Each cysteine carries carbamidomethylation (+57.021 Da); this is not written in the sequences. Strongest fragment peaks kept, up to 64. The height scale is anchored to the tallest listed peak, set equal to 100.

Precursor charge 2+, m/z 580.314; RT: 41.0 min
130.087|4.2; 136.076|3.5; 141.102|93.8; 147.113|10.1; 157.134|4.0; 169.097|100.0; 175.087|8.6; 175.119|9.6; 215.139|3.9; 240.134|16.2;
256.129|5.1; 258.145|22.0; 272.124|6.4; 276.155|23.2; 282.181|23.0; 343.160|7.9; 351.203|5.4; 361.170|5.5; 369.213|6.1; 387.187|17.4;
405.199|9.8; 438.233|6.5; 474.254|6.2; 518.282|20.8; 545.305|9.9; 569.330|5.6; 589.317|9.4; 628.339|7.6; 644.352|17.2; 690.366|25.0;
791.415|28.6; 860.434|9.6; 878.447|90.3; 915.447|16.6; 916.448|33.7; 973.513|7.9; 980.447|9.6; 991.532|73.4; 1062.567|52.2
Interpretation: PALSTTALEEK
P(correct): 0.99
Modifications: none
Elemental formula: C50H86N12O19
Calculated monoisotopic mass: 1158.6132 Da
Share of listed intensity explained: 78%
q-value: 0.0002
Residues the ladder does not order: none
Peaks accounted for: 147.113 y(1) +K, 276.155 y(2) +E, 405.199 y(3) +E, 518.282 y(4) +L, 589.317 y(5) +A, 690.366 y(6) +T, 791.415 y(7) +T, 878.447 y(8) +S, 991.532 y(9) +L, 1062.567 y(10) +A, 169.097 b(2) +PA, 282.181 b(3) +L, 369.213 b(4) +S, 130.087 y(1)-NH3, 258.145 y(2)-H2O, 387.187 y(3)-H2O, 860.434 y(8)-H2O, 973.513 y(9)-H2O, 351.203 b(4)-H2O, 141.102 a(2), 361.170 int(STTA)

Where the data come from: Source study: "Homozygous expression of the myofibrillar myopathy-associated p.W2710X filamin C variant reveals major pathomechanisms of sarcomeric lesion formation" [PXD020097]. The sample under study is from Mus musculus. Conditions of this sample: material: soleus muscle fiber sarcoplasm, laser-microdissected; extract: tryptic digest. The digestion used trypsin. Instrument: Q Exactive.